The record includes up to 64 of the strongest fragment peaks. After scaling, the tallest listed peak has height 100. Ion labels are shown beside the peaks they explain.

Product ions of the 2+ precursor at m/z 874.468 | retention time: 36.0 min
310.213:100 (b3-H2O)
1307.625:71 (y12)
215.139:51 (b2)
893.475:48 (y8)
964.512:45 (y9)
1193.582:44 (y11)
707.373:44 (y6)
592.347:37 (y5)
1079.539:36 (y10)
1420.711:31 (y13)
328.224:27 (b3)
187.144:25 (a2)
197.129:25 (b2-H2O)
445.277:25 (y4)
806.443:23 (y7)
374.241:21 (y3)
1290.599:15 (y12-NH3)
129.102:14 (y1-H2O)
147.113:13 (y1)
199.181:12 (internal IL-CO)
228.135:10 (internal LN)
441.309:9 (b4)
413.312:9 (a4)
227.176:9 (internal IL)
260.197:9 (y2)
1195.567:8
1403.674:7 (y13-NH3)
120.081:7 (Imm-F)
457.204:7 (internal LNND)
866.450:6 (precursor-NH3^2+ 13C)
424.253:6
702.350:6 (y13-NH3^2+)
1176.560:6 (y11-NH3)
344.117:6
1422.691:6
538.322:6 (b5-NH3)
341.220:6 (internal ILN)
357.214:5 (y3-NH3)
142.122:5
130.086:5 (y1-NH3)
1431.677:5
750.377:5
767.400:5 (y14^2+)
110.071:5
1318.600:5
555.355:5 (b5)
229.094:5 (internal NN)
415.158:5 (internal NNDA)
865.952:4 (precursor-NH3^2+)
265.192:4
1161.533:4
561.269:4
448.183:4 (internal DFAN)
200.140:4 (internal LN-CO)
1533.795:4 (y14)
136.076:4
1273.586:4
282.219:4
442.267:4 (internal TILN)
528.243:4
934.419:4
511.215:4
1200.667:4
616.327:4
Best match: LTILNNDASVDFANIK
Certainty: almost certain, 99%
Modified residues: none | Elemental formula: C77H126N20O26 | Monoisotopic mass: 1746.9152 Da | Intensity explained: 90% | Cleavages seen: 14 of 15 | Source protein: Putative metal-dependent hydrolase (Celly_2704, F0RAF8) | Residues: 124-139 | Species: Cellulophaga lytica | Precursor neutral mass: 1746.921 Da

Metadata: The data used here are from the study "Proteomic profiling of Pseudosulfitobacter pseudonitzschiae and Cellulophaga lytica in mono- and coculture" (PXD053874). The study covers Cellulophaga lytica and Pseudosulfitobacter pseudonitzschiae. Recorded for this sample: material: cells from agar colonies; medium: RMAR agar (1.2% agar). The protease used was trypsin. Instrument: Orbitrap Exploris 480 (fragmentation by HCD).